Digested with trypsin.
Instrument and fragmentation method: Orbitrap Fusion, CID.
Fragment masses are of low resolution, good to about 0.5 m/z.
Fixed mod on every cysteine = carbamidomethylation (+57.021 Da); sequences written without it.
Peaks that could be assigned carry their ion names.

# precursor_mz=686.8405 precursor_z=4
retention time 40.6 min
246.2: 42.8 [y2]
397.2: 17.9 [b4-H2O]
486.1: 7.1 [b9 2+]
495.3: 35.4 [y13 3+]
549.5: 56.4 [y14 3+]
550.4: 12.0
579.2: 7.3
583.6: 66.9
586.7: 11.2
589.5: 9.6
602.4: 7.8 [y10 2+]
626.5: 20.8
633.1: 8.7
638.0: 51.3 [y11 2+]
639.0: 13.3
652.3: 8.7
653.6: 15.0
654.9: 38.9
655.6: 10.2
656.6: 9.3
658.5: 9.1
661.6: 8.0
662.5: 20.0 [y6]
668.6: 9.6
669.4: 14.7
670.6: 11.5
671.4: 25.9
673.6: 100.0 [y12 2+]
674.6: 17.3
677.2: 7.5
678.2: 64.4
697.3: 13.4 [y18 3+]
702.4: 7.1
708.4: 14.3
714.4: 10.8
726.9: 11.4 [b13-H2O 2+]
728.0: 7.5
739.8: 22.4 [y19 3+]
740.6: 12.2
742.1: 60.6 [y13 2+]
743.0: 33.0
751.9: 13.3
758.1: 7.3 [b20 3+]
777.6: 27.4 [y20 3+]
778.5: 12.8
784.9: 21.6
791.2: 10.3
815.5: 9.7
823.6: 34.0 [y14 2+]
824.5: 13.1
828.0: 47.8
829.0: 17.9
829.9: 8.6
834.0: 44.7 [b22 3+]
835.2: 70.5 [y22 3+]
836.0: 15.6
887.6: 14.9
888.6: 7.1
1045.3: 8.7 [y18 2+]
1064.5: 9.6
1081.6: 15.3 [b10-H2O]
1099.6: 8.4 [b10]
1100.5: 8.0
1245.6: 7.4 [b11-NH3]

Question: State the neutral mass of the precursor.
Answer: From (m/z − 1.00728) × 4 we get 2743.333 Da.

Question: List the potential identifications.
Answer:
  ELGDLKENAEYHAAREQQGMVEAR (secure)

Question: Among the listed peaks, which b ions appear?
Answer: b9, b10, b20 and b22.

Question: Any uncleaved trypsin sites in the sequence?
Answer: Cleavage was missed after K6 and R15, for a total of 2.

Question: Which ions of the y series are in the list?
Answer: y2, y6, y10, y11, y12, y13, y14, y18, y19, y20 and y22.

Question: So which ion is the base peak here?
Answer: At m/z 673.6: y12 2+, corresponding to the last 12 residues (AAREQQGMVEAR), charge 2+.